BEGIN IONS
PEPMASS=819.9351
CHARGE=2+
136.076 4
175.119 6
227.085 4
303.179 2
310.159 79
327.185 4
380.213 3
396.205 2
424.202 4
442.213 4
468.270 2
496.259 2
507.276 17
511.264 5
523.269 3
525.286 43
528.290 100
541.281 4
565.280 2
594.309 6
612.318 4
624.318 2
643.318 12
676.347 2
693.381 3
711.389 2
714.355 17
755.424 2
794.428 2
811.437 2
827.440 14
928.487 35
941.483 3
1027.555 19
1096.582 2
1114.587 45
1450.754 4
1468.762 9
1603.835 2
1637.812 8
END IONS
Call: GLK(bio)SVTLADPQQR
Certainty: probable
Could also be: none close
Molecular formula: C70H119N21O22S
Calculated monoisotopic mass: 1637.8559 Da
Share of listed intensity explained: 75%
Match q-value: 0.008
Organism: Sordaria macrospora
Neutral mass: 1637.856 Da
Order not shown by the fragments: G1-L2, P10-Q11
Matched peaks:
175.119,y1+
303.179,y2+
528.290,y4+
643.318,y5+
714.355,y6+
827.440,y7+
928.487,y8+
1027.555,y9+
1114.587,y10+
1468.762,y11+
525.286,b3+
612.318,b4+
711.389,b5+
511.264,y4-NH3+
1096.582,y10-H2O+
1450.754,y11-H2O+
507.276,b3-H2O+
594.309,b4-H2O+
693.381,b5-H2O+
794.428,b6-H2O+
424.202,internal K(bio)S-H2O
442.213,internal K(bio)S
523.269,internal K(bio)SV-H2O
541.281,internal K(bio)SV

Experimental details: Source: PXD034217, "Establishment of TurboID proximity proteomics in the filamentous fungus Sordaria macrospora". Source organism: Sordaria macrospora. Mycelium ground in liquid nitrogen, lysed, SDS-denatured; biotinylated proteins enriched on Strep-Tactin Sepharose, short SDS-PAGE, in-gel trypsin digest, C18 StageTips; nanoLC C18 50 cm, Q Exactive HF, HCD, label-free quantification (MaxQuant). Recorded for this sample: material: mycelium; medium: Sordaria Westergaard's medium with 50 nM biotin and 40 mg/L arginine; time: 4 days growth; treatment: biotin boost 10 µM, 30 min; extract: biotin affinity purification (Strep-Tactin). Protease used: trypsin. The mass spectrometer used for acquisition was Q Exactive HF. Multiply charged fragments may be listed at their singly charged m/z, since the data were charge-deconvoluted.